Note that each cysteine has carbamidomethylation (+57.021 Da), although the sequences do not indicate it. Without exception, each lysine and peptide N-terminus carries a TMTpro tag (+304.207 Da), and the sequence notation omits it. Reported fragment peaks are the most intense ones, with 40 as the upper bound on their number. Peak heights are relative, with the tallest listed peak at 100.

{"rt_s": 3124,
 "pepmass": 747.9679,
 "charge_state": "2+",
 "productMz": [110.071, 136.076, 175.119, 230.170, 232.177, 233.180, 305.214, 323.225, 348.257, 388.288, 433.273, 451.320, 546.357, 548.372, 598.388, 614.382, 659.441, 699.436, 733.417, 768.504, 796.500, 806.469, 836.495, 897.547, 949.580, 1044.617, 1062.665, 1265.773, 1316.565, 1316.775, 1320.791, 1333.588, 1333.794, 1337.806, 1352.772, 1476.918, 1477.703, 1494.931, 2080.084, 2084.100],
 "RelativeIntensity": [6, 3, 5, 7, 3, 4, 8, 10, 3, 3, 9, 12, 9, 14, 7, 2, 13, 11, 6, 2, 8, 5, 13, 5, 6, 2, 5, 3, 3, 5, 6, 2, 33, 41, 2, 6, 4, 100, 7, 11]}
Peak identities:
y1: 451.320
y2: 598.388
y3: 699.436
y4: 836.495
y5: 949.580
y6: 1062.665
b1: 433.273
b2: 546.357
b3: 659.441
b4: 796.500
b5: 897.547
b6: 1044.617
a4: 768.504
precursor: 1494.931
H immonium: 110.071
tag ion: 305.214
Best match: QLLHTFK
Chance of being right: 0.99
Also possible: none close
Modified residues: only the fixed ones; Chemical formula: C58[13C]14H117N13[15N]4O16; Calculated mass: 1493.9215 Da; Precursor mass error: -0.2 ppm; Bond coverage: 6 of 6; Protein: Fibronectin type III and SPRY domain-containing protein 1 (Fsd1, A0A9K3Y875); Position in protein: 442-448; Precursor neutral mass: 1493.921 Da; Residues whose order the peaks leave open: none

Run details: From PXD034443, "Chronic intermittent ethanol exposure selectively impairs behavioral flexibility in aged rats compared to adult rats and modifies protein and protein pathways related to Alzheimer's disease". organism=Rattus norvegicus. Experimental condition: material: hippocampus; time: aged (70 weeks old at start); tmt mix: ethanol gavage and water gavage rats; fraction: 19. Peptides were generated by digestion with trypsin. Spectra from Q Exactive HF.